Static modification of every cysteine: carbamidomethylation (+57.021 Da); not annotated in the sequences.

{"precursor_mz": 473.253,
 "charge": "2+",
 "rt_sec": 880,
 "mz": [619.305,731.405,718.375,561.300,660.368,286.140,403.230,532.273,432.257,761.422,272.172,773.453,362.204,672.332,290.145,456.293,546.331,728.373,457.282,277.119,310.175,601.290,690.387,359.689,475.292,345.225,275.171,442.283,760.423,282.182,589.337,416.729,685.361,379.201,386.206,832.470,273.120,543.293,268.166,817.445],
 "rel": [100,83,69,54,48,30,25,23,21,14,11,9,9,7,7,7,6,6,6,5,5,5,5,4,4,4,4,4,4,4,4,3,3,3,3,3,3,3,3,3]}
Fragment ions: y3 +VAR at 345.225, y4 +S at 432.257, y5 +E at 561.300, y6 +V at 660.368, y7 +A at 731.405, b3 +DVA at 286.140, y5-H2O at 543.293
Shortlist:
- DVAVESVAR (prob. 0.99)
Formula: C39H68N12O15 | Intensity explained: 40% | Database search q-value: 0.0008 | Neutral mass: 944.491 Da

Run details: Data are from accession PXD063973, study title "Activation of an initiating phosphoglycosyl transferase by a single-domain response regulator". The sample was obtained from Myxococcus xanthus DK 1622. Recorded for this sample: strain: DK1622 background; material: cells. enzyme=trypsin. The instrument was Orbitrap Exploris 480, and the fragmentation method was HCD.